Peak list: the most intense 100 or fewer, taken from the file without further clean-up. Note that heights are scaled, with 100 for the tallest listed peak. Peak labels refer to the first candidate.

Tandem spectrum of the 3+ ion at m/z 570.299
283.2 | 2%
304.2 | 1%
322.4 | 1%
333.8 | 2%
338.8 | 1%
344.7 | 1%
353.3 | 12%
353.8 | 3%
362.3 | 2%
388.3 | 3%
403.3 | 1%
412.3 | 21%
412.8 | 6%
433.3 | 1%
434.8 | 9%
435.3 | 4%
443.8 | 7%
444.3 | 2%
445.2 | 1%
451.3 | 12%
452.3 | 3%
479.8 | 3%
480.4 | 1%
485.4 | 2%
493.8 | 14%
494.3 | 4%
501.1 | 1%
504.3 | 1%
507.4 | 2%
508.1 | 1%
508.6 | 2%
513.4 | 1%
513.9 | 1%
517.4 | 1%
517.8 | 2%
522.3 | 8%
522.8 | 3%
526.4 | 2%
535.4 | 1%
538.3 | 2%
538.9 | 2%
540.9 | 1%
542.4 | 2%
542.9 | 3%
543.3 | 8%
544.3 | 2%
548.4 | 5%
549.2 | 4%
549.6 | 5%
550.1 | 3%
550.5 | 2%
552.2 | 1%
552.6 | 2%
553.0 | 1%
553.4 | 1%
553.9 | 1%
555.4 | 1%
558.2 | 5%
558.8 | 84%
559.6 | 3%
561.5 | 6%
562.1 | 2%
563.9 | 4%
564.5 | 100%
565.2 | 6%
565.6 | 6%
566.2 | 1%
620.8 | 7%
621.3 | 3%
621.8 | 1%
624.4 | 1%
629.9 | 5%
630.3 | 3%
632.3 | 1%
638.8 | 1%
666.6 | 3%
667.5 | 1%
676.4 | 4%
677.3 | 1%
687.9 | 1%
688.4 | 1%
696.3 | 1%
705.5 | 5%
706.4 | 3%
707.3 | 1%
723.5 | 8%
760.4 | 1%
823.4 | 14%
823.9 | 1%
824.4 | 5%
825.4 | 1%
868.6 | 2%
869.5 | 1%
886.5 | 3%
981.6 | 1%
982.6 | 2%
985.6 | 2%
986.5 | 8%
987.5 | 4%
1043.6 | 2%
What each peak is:
- y1, 451.3
- y3, 666.6
- y4, 723.5
- y4^2+, 362.3
- y5, 886.5
- y5^2+, 443.8
- b3, 676.4
- b4, 823.4
- b4^2+, 412.3
- b5, 986.5
- b5^2+, 493.8
- b6^2+, 522.3
- y4-H2O, 705.5
- y4-H2O^2+, 353.3
- y5-H2O^2+, 434.8
- parent-H2O^3+, 564.5
- y1 M+1, 452.3
- y3 M+1, 667.5
- b3 M+1, 677.3
- b5 M+1, 987.5
Rank 1: (tmtpro)-ENQM(ox)YGTNK(tmtpro)
Confidence in the match: 0.99
Mods: a TMTpro tag on the N-terminus, oxidation on M4 and a TMTpro tag on K9
Molecular formula: C60[13C]14H119N15[15N]4O24S
Theoretical neutral mass: 1707.8747 Da
Share of listed intensity explained: 47%
Bond coverage: 5 of 8
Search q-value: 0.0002
Organism: Homo sapiens
Neutral mass: 1707.875 Da
Order not fixed by the main ion series: E1-Q3, T7-N8

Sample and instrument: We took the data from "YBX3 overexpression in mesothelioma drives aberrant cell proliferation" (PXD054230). organism=Homo sapiens. Recorded for this sample: material: cultured cells; extract: OOPS interface (RNA-bound proteins); mixed conditions: mesothelioma patient-derived cell lines 7T, 8T, 13T and healthy primary control cells. Enzyme: trypsin. The instrument in this experiment was Orbitrap Fusion Lumos; ions were fragmented by CID. The fragment scans are low resolution (about ±0.5 m/z).